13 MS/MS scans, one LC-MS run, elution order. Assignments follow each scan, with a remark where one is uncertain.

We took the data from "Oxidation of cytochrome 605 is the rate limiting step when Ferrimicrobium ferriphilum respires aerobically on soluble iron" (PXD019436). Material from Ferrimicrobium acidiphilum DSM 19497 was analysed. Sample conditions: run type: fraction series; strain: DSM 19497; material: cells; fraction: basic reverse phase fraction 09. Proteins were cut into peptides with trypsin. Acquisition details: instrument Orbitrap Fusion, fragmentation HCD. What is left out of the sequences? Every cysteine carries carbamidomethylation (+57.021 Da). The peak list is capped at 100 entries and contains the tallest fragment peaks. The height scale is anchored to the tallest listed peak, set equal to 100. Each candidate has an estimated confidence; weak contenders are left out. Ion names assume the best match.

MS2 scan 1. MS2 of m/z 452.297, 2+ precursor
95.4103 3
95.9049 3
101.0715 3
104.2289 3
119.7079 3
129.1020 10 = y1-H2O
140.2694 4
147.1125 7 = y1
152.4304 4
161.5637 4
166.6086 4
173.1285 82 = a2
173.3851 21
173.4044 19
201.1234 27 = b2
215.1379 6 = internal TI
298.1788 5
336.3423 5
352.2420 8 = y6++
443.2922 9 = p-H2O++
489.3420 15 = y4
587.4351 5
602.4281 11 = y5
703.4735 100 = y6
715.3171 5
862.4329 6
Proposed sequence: TVTITLKK
How sure: 0.98
Modifications: none
Chemical formula: C41H78N10O12
Share of listed intensity explained: 74%
Backbone bonds with an ion: 4 of 7
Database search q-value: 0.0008

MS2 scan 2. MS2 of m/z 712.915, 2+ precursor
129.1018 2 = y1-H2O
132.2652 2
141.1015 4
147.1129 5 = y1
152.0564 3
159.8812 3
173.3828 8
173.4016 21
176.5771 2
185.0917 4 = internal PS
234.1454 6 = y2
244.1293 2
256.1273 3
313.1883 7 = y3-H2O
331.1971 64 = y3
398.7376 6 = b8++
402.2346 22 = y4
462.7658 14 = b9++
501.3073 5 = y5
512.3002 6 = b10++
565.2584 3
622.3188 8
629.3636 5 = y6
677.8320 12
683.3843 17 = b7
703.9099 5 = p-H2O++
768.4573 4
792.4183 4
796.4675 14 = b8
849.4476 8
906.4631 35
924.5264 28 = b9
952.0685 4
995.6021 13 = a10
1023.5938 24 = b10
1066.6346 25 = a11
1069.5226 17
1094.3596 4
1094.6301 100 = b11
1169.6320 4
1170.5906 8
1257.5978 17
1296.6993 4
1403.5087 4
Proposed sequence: VRDVGGVIQVAPSK
How sure: 0.99
Modifications: none
Chemical formula: C62H109N19O19
Share of listed intensity explained: 67%
Backbone bonds with an ion: 7 of 13
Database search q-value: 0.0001
Looks chimeric with: APSTYGGGLSVSSSR, charge 2, m/z 713.35; its peaks: b3 256.1273, y6 622.3188, y8 792.4183, y9 849.4476, y10 906.4631, y11 1069.5226

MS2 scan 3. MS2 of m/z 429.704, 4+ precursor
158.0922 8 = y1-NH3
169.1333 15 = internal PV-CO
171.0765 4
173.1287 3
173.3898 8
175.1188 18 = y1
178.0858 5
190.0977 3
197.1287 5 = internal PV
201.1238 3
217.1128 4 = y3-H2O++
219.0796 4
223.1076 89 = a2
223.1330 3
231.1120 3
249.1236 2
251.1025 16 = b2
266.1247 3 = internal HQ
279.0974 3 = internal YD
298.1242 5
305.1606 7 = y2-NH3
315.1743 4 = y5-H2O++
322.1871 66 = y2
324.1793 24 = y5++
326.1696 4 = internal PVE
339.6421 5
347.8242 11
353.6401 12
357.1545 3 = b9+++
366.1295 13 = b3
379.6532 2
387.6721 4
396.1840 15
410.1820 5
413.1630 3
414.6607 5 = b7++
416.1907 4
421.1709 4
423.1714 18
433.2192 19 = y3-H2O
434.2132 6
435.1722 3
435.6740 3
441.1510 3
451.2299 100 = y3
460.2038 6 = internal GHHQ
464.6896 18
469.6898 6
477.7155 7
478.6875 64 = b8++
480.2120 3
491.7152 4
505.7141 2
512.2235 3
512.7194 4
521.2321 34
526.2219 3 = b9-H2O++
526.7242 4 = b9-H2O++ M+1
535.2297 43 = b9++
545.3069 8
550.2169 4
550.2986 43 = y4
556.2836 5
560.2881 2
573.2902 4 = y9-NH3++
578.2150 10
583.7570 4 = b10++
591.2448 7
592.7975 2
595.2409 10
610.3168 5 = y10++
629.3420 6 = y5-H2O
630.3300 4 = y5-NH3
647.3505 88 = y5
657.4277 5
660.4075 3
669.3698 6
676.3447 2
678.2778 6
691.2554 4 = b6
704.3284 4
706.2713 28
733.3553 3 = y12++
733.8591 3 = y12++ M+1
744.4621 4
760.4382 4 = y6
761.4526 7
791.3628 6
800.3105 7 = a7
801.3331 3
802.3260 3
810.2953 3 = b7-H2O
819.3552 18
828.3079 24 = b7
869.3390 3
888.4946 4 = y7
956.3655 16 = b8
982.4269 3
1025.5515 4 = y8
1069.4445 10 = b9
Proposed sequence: SYDMGHHQLPVEFR
How sure: 0.99
Modifications: none
Chemical formula: C76H110N22O22S
Share of listed intensity explained: 67%
Backbone bonds with an ion: 11 of 13
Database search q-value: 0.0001

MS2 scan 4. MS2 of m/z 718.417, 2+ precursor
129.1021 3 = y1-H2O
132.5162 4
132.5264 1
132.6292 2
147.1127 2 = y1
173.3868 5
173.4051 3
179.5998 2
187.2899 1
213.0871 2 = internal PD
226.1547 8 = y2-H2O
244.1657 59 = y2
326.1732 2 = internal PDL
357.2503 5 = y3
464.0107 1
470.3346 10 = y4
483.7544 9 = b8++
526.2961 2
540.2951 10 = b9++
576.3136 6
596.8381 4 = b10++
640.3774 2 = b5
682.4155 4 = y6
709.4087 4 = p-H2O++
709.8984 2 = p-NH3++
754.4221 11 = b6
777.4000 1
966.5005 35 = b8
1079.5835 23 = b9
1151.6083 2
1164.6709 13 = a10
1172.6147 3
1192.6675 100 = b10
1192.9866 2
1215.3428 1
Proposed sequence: LRQELNPDLLPK
How sure: 0.99
Modifications: none
Chemical formula: C64H110N18O19
Share of listed intensity explained: 89%
Backbone bonds with an ion: 6 of 11
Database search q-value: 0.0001

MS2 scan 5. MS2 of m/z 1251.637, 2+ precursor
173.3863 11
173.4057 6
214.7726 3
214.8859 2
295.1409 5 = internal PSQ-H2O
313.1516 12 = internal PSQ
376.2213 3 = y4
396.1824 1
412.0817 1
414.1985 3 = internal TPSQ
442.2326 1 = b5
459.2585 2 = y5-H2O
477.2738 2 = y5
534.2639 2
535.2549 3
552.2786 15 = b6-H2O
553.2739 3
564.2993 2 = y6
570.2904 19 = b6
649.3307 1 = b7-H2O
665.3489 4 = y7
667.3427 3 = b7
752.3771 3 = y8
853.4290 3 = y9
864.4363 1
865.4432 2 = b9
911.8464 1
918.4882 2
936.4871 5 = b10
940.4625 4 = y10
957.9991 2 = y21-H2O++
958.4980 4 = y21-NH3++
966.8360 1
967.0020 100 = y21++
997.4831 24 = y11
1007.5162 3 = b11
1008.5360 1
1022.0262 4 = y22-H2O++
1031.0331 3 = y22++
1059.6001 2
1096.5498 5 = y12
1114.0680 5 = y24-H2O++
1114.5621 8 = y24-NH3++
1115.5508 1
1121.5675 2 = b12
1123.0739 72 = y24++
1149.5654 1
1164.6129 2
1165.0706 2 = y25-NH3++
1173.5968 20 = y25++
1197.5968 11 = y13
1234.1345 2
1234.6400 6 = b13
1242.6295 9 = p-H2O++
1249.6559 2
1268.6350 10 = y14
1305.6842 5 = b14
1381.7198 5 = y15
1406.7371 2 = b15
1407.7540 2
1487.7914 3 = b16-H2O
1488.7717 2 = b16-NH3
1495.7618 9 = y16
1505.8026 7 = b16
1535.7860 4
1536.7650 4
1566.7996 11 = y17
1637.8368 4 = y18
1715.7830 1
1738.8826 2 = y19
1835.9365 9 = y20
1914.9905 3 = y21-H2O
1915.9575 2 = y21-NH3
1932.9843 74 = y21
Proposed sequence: GVTPSQPPTAANLATVGSTSTSTGTAK
How sure: 0.99
Modifications: none
Chemical formula: C104H176N30O41
Share of listed intensity explained: 89%
Backbone bonds with an ion: 21 of 26
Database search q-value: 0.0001

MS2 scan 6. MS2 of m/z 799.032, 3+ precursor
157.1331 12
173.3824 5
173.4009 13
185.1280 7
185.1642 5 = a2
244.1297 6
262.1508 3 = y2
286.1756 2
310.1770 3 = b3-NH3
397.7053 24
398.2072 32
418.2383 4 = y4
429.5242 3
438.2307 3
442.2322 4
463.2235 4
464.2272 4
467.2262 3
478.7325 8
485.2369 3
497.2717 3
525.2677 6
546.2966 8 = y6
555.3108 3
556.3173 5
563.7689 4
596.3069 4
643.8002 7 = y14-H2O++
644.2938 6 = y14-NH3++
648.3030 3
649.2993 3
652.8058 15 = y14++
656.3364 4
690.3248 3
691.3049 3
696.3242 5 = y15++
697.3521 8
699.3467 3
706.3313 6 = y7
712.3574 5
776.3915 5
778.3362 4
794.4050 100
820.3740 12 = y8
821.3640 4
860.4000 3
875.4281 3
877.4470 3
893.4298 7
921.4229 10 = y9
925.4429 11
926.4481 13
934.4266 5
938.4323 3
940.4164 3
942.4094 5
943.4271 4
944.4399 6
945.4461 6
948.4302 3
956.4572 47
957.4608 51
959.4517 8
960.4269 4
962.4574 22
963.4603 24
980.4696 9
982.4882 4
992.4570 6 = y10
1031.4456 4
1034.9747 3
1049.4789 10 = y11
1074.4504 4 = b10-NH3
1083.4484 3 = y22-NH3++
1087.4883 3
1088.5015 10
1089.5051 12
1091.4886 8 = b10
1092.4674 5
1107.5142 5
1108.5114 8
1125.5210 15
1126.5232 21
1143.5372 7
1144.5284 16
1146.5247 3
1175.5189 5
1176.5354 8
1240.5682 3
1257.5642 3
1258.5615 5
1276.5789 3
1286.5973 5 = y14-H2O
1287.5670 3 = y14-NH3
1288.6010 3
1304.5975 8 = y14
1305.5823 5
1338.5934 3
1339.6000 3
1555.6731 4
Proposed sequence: LVNGVMTCESPGTGATNCGAGVSR
How sure: 0.90
Modifications: only the fixed ones
Chemical formula: C94H159N31O36S3
Share of listed intensity explained: 15%
Backbone bonds with an ion: 10 of 23
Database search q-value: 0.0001

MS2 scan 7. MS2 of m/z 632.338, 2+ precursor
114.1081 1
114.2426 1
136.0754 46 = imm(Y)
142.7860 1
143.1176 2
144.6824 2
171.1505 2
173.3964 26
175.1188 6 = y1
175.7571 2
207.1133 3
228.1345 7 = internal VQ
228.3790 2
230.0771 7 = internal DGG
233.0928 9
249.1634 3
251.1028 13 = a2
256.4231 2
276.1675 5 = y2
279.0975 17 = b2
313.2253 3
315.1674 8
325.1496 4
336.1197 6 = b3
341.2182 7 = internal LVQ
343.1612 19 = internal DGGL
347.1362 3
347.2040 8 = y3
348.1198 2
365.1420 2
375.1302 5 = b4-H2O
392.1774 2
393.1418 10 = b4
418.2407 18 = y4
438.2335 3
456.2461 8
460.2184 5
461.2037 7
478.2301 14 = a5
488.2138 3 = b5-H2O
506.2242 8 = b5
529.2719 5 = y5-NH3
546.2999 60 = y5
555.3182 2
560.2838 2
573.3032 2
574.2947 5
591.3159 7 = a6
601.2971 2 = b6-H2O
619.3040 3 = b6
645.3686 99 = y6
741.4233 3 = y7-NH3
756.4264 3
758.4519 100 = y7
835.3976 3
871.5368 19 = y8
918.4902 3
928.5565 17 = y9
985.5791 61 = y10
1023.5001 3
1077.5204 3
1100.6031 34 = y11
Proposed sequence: YDGGLLVQAATR
How sure: 0.99
Modifications: none
Chemical formula: C55H90N16O18
Share of listed intensity explained: 83%
Backbone bonds with an ion: 11 of 11
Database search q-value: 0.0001

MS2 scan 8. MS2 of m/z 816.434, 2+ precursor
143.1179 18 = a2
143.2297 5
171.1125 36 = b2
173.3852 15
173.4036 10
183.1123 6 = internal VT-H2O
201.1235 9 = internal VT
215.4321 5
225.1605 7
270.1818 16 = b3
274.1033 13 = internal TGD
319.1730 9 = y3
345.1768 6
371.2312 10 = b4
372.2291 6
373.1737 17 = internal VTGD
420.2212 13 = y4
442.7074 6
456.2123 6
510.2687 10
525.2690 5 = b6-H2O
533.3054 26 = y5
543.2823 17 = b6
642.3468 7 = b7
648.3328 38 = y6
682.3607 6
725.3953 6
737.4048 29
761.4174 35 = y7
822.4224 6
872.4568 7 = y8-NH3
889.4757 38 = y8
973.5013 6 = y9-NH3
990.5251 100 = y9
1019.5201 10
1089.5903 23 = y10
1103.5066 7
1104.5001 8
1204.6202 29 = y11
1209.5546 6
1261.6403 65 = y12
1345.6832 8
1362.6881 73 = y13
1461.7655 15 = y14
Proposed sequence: AVVTGDVTQIDLTSGR
How sure: 0.99
Modifications: none
Chemical formula: C68H118N20O26
Share of listed intensity explained: 80%
Backbone bonds with an ion: 12 of 15
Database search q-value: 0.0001

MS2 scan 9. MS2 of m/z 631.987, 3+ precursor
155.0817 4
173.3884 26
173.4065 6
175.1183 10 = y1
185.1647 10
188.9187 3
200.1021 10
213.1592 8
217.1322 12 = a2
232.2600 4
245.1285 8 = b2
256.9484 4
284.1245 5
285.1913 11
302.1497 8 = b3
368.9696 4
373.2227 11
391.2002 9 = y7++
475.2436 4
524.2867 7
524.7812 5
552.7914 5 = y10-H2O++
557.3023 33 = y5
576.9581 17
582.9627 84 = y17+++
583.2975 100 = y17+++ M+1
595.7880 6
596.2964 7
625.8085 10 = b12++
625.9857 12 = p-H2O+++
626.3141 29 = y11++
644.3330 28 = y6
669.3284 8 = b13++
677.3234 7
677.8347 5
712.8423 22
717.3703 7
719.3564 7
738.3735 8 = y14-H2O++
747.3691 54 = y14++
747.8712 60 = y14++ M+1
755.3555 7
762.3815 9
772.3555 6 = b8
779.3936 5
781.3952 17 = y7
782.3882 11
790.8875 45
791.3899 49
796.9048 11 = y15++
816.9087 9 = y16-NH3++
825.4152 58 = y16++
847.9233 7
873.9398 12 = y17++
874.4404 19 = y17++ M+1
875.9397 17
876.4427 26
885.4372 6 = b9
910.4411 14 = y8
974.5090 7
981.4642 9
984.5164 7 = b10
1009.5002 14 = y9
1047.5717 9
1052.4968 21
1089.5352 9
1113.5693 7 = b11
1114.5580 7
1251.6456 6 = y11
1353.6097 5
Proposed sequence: FPGVGGQEIVEHSPLGDR
How sure: 0.99
Modifications: none
Chemical formula: C83H128N24O27
Share of listed intensity explained: 60%
Backbone bonds with an ion: 12 of 17
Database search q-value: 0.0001

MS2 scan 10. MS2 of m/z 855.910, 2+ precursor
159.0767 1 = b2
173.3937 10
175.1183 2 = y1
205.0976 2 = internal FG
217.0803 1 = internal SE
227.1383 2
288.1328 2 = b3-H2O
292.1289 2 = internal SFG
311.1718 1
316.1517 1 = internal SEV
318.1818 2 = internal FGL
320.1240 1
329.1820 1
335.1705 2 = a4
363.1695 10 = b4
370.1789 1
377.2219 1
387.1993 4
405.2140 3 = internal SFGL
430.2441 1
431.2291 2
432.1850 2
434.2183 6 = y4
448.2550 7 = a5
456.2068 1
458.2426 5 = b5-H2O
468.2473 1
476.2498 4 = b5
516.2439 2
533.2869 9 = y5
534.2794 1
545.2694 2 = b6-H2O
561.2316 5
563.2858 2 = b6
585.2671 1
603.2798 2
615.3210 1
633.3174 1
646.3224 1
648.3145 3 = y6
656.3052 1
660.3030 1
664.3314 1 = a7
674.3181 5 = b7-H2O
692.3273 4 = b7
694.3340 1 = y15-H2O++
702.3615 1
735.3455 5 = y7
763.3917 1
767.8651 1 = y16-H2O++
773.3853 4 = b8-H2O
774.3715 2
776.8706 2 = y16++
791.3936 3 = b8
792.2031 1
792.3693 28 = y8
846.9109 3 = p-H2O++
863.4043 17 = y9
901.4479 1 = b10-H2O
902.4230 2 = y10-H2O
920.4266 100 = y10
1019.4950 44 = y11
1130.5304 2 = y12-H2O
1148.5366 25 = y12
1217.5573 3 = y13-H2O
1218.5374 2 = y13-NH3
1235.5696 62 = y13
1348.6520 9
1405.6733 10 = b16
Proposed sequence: ASFGLSEVGAGSDVAGMR
How sure: 0.99
Modifications: none
Chemical formula: C71H115N21O26S
Share of listed intensity explained: 87%
Backbone bonds with an ion: 14 of 17
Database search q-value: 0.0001

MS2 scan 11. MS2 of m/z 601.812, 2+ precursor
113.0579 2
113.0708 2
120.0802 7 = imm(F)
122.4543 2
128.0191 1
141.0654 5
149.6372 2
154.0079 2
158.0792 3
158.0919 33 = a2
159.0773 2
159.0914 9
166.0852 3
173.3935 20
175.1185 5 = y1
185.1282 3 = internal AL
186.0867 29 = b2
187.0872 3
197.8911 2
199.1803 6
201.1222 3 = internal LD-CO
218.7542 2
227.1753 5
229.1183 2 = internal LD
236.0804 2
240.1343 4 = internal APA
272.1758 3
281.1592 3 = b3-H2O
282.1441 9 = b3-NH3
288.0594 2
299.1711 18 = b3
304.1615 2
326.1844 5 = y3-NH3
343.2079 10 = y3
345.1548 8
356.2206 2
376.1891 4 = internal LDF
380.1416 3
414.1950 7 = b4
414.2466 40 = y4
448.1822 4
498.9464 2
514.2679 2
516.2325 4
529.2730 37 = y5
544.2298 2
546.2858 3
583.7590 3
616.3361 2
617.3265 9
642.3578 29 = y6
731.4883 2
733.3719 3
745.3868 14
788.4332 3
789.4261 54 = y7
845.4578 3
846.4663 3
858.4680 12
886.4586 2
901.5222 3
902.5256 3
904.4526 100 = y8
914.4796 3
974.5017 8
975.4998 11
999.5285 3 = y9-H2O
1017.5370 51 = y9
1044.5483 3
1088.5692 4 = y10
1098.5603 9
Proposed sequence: NALDFLDAPAR
How sure: 0.99
Modifications: none
Chemical formula: C53H83N15O17
Share of listed intensity explained: 69%
Backbone bonds with an ion: 9 of 10
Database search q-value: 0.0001
Looks chimeric with: SAWLQALEER, charge 2, m/z 601.81; its peaks: b2 159.0773, y2 304.1615, b3 345.1548, y4 546.2858, y5 617.3265, y6 745.3868, y7 858.4680, y8 1044.5483

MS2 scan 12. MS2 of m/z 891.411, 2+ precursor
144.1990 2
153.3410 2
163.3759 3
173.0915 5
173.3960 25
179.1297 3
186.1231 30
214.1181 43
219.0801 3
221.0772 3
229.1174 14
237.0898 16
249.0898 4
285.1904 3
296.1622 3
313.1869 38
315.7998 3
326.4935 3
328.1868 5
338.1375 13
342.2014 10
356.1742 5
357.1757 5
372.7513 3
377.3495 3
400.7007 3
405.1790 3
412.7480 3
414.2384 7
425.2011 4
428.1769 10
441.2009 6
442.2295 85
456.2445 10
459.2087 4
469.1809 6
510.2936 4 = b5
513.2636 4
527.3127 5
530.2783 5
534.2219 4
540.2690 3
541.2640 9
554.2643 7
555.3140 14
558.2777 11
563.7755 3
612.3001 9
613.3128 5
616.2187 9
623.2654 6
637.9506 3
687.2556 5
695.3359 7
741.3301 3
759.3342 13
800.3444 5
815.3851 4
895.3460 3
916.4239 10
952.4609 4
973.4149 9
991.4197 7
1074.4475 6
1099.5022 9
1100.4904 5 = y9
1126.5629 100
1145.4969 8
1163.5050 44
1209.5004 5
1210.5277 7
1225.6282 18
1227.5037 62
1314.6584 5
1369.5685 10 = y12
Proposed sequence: LGIEPGDWEEGGFGYR
How sure: 0.60
Alternatives: other (prob. 0.40)

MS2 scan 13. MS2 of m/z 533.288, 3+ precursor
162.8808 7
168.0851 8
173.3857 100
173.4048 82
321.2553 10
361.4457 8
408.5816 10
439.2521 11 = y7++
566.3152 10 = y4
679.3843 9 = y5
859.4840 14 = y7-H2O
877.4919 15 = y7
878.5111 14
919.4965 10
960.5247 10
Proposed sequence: FEIMSIPTLMLFR
How sure: 0.90
Modifications: none
Chemical formula: C75H120N16O18S2
Share of listed intensity explained: 19%
Backbone bonds with an ion: 3 of 12
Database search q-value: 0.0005